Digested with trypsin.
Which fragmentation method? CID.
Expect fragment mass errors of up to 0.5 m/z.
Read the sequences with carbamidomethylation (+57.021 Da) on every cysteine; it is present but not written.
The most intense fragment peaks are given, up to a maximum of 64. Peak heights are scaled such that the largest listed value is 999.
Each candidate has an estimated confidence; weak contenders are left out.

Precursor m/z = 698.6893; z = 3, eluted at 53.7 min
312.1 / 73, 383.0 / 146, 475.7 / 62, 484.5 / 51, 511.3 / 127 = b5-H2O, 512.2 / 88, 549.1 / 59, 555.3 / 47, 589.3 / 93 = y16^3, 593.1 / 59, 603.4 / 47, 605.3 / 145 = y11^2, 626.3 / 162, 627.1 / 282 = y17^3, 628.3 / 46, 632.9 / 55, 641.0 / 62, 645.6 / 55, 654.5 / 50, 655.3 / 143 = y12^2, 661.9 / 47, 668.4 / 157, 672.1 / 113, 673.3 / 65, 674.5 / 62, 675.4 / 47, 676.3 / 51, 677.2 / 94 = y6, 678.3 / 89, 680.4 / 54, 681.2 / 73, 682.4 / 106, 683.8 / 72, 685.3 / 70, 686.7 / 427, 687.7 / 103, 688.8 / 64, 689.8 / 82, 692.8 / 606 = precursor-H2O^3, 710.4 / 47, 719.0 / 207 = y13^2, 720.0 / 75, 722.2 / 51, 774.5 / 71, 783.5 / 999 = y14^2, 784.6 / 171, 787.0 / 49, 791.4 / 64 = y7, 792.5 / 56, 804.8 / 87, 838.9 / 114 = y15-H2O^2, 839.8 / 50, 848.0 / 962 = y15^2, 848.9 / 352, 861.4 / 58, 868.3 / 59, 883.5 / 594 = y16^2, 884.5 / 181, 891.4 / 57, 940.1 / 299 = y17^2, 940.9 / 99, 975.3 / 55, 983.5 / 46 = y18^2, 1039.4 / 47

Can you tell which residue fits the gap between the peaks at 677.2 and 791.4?
The spacing of 114.2 matches asparagine (N), whose residue mass is 114.0.

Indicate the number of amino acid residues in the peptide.
Residue count: 19.

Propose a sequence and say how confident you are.
QSLAEEQVTAFVNKPSMSK
Estimated confidence: very high, 99%

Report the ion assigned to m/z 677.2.
m/z 677.2 represents y6, namely the last 6 residues (KPSMSK), charge 1+.

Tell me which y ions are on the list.
y6, y7, y11, y12, y13, y14, y15, y16, y17 and y18.

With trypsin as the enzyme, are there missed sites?
Zero missed sites.

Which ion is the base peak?
m/z 783.5, ion y14^2, the last 14 residues (EQVTAFVNKPSMSK), charge 2+.